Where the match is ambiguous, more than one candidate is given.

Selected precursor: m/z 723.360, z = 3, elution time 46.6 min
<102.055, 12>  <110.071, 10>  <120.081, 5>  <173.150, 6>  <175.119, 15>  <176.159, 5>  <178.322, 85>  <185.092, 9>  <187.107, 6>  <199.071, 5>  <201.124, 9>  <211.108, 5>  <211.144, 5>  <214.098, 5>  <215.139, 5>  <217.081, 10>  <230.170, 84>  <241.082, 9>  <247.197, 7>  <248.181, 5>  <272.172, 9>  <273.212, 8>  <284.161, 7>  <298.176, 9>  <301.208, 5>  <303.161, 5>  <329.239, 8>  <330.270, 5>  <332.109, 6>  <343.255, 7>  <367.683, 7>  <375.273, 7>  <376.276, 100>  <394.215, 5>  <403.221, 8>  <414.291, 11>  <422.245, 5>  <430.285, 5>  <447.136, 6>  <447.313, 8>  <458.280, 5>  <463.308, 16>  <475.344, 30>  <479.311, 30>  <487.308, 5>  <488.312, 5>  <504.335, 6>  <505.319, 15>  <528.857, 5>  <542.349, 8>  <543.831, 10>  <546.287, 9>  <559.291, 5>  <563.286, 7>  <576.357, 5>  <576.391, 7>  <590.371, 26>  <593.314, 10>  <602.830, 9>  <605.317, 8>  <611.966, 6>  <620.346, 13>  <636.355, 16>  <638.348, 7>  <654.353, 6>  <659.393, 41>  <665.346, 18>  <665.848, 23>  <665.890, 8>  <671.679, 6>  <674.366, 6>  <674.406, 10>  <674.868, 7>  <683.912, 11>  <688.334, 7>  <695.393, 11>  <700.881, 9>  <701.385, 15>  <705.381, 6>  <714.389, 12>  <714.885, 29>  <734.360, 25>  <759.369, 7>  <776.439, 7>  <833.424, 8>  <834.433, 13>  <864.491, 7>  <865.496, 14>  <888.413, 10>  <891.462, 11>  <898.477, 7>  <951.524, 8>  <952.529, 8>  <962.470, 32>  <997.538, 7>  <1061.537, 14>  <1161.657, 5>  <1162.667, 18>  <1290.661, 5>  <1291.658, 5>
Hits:
1. (tmt)-VEM(ox)EVEVSEDDAN(deam)VK(tmt) | near certain
Monoisotopic mass: 2167.0608 Da
Cleavages seen: 12 of 14
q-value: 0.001
From protein: Myosin-binding protein C, slow-type (Mybpc1, A0A571BEN1)
Species: Mus musculus
Measured neutral mass: 2167.058 Da
Stretches of unproven order: S8-E9, D11-A12
Explained peaks: 102.06 [imm(E)] | 230.17 [whole tag] | 329.24 [b1] | 332.11 [SED internal] | 376.28 [y1] | 430.29 [a2] | 447.14 [SEDD internal] | 458.28 [b2] | 475.34 [y2] | 590.37 [y3] | 605.32 [b3] | 734.36 [b4] | 776.44 [y5] | 833.42 [b5] | 891.46 [y6] | 898.48 [b6-CH4SO] | 962.47 [b6] | 997.54 [b7-CH4SO] | 1061.54 [b7]

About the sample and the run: Biological source: Mus musculus. Digestion enzyme: trypsin. Measured on Orbitrap Fusion Lumos.